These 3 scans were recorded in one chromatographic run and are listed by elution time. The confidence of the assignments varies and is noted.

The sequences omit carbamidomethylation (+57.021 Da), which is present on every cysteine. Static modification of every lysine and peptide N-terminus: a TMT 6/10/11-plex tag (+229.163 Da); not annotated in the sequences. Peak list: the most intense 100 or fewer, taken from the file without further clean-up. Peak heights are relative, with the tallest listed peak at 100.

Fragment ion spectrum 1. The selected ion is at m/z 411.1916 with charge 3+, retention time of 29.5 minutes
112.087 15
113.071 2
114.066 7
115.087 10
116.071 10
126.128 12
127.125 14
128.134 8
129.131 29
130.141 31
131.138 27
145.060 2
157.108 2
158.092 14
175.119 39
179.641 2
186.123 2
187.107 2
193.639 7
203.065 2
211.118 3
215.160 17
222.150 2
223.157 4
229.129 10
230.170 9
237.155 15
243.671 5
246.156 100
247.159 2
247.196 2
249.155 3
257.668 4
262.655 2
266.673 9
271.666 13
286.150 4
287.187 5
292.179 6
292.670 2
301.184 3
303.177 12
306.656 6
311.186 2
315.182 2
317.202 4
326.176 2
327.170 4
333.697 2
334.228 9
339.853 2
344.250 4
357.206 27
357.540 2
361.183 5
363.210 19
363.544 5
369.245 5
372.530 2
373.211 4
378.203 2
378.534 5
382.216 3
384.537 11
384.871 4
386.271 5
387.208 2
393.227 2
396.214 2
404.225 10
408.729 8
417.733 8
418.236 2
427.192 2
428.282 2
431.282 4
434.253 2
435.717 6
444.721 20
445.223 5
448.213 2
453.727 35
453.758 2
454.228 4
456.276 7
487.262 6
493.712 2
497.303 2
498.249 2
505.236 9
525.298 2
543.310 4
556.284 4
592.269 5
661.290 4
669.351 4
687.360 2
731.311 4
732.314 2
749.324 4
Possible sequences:
1. SRS(+79.97)SGSDAR (prob. 0.85)
2. SRSS(+79.97)GSDAR (prob. 0.10)
Elemental formula: C41[13C]4H80N16[15N]O21P
Precursor error: -2.2 ppm
Intensity explained: 53%
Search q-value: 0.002
Taxon: Chlamydomonas reinhardtii
Precursor neutral mass: 1230.553 Da
Annotated peaks, assuming the first: y_2 246.156; y_1 175.119; reporter ion 130.141; reporter ion 129.131; reporter ion 131.138; b_7-98^2 444.721; b_2^2 237.155; imm. R-17 112.087; reporter ion 127.125; y_1-17 158.092; b_3-98^2 271.666; reporter ion 126.128; y_2-17 229.129; tag ion 230.170; y_5 505.236; reporter ion 128.134; b_2-17 456.276; y_3 361.183; y_6 592.269; b_7-98^2+i 445.223; parent-98^3 378.534; b_1 317.202; y_7-98 661.290; y_1-18 157.108; b_4-98^2 315.182; y_4 448.213; b_7^2 493.712; b_6-98^2 387.208; b_6-18^2 427.192; y_2+i 247.159

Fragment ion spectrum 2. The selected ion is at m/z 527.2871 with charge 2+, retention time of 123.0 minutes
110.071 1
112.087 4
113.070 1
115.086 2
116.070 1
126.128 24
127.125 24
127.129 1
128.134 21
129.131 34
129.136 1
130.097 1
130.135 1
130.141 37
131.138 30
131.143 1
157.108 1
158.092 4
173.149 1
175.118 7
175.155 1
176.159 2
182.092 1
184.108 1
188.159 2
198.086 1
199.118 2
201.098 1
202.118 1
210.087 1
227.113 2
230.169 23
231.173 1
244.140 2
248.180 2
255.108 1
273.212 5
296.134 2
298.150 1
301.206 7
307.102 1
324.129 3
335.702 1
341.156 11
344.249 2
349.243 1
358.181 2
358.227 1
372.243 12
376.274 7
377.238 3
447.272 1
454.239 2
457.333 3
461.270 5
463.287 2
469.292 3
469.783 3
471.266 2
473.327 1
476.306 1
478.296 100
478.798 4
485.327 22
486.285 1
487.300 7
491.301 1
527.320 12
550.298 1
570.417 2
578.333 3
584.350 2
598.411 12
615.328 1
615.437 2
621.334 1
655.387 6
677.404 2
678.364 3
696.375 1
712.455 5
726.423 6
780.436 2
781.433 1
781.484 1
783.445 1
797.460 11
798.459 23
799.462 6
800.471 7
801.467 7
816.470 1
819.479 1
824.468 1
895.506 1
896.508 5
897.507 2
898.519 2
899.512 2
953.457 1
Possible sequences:
1. AALLNS(+79.97)R (prob. 0.85)
2. anything else (prob. 0.15)
Elemental formula: C39[13C]4H78N12[15N]O15P
Precursor error: +1.3 ppm
Intensity explained: 68%
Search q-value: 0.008
Precursor neutral mass: 1052.560 Da
Annotated peaks: parent-98^2 478.296; reporter ion 130.141; reporter ion 129.131; reporter ion 131.138; reporter ion 127.125; reporter ion 126.128; tag ion 230.169; b_3 485.327; reporter ion 128.134; b_2 372.243; b_4 598.411; b_1 301.206; y_1 175.118; y_6-98 655.387; b_5 712.455; a_1 273.212; imm. R-17 112.087; parent-98^2+i 478.798; y_1-17 158.092; a_3 457.333; y_3-98 358.181; y_2-98 244.140; a_2 344.249; a_4 570.417; y_5-98 584.350; y_4-98 471.266; reporter ion 130.135; reporter ion 129.136; reporter ion 127.129; y_1-18 157.108; reporter ion 131.143; tag ion+i 231.173

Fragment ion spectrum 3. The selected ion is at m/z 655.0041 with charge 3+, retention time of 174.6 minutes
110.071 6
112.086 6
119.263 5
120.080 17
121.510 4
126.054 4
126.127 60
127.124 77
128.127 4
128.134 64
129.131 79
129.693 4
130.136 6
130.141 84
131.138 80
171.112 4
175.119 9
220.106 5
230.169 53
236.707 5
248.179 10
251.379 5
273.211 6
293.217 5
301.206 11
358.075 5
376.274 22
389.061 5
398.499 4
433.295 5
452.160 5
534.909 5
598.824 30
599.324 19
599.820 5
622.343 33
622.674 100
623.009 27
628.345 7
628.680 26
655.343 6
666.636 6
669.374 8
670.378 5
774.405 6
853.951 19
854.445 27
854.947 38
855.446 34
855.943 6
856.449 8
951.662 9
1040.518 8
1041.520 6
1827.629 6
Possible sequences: no confident match
Precursor neutral mass: 1961.990 Da

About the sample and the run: Organism(s): Chlamydomonas reinhardtii. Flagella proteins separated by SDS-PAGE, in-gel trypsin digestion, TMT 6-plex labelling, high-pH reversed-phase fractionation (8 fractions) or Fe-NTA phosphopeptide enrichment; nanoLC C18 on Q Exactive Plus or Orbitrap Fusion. The sample: method: TMT 6-plex, Q Exactive Plus. Cleavage enzyme: trypsin. Precursors were fragmented using HCD.